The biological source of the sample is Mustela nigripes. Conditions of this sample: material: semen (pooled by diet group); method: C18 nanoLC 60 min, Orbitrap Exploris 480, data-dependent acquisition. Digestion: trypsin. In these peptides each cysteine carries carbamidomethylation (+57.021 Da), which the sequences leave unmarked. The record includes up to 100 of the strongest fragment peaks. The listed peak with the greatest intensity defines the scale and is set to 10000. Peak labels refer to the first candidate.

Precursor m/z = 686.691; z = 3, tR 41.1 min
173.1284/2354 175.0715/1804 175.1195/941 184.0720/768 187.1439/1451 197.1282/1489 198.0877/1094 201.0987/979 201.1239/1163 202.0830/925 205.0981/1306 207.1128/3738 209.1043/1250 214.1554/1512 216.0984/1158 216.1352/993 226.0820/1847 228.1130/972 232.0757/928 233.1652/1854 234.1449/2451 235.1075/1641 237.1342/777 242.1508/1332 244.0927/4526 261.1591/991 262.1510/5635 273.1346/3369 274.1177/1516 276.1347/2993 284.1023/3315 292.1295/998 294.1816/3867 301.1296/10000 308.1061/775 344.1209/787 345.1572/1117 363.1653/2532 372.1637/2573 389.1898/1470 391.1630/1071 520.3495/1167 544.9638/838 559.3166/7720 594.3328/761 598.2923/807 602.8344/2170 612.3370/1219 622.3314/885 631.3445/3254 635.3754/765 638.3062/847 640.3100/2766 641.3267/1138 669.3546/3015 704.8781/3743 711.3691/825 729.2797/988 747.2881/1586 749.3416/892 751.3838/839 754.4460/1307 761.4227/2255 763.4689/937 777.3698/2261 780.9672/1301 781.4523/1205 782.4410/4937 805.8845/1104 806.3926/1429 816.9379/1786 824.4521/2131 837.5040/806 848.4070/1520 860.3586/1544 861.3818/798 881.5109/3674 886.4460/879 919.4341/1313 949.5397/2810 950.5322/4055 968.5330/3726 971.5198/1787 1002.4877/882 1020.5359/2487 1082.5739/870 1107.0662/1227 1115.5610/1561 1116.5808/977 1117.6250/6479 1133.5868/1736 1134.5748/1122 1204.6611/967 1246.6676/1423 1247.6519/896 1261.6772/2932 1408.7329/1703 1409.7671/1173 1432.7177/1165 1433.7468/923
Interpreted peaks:
175.0715 b(2)
244.0927 b(3)-H2O
274.1177 internal-FGS-H2O
292.1295 internal-FGS
294.1816 y(2)
345.1572 internal-SFQ-H2O
363.1653 internal-SFQ
391.1630 b(4)-H2O
520.3495 y(4)
559.3166 y(10)²⁺
602.8344 y(11)²⁺
622.3314 y(12)-H2O²⁺
631.3445 y(12)²⁺
635.3754 y(5)
704.8781 y(13)²⁺
761.4227 y(14)²⁺
763.4689 y(6)
816.9379 y(15)-NH3²⁺
949.5397 y(8)
1117.6250 y(10)
1204.6611 y(11)
1261.6772 y(12)
1408.7329 y(13)
Interpretation: SSSFQLFGSPAGEKDLLFK [very high]
Modified residues: none
Formula: C95H144N22O29
Calculated monoisotopic mass: 2057.0470 Da
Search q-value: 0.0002
Precursor neutral mass: 2057.051 Da
Order not shown by the fragments: S3-Q5, P10-A11, G12-E13, F18-K19
Further peaks fit a co-eluting peptide: YHACGGTLLNSHWLLTAAHCFVSK/4 at m/z 686.58, with y(2) 234.1449, b(2) 301.1296, y(5) 640.3100, b(7) 747.2881, y(6) 777.3698, y(7) 848.4070, y(11) 1246.6676